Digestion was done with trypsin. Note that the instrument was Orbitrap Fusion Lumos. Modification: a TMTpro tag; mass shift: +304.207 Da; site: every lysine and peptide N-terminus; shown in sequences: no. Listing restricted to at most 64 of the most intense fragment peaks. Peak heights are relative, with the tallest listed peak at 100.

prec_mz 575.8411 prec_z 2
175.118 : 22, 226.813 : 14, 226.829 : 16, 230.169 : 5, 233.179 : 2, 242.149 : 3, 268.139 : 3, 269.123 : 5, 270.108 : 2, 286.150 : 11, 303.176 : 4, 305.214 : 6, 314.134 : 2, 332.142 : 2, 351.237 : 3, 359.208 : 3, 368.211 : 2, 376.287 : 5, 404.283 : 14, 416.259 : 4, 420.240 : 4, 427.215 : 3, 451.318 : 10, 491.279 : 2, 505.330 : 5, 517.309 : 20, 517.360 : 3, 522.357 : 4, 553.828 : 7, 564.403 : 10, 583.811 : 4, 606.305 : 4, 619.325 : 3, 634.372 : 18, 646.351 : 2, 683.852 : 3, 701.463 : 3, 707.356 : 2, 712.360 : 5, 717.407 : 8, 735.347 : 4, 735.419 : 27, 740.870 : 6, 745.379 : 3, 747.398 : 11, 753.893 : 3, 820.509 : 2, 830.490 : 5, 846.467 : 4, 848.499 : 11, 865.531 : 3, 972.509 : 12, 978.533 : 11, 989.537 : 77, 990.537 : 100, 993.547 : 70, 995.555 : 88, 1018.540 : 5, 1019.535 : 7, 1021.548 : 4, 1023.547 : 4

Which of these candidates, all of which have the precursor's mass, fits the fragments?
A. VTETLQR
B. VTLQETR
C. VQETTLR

A, namely VTETLQR.

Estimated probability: 0.99
Peak identities: 175.118 [y(1)]; 286.150 [y(2)-NH3]; 303.176 [y(2)]; 305.214 [intact tag]; 314.134 [int TET-H2O]; 332.142 [int TET]; 376.287 [a(1)]; 404.283 [b(1)]; 416.259 [y(3)]; 505.330 [b(2)]; 517.309 [y(4)]; 634.372 [b(3)]; 646.351 [y(5)]; 717.407 [b(4)-H2O]; 735.419 [b(4)]; 747.398 [y(6)]; 820.509 [a(5)]; 830.490 [b(5)-H2O]; 848.499 [b(5)]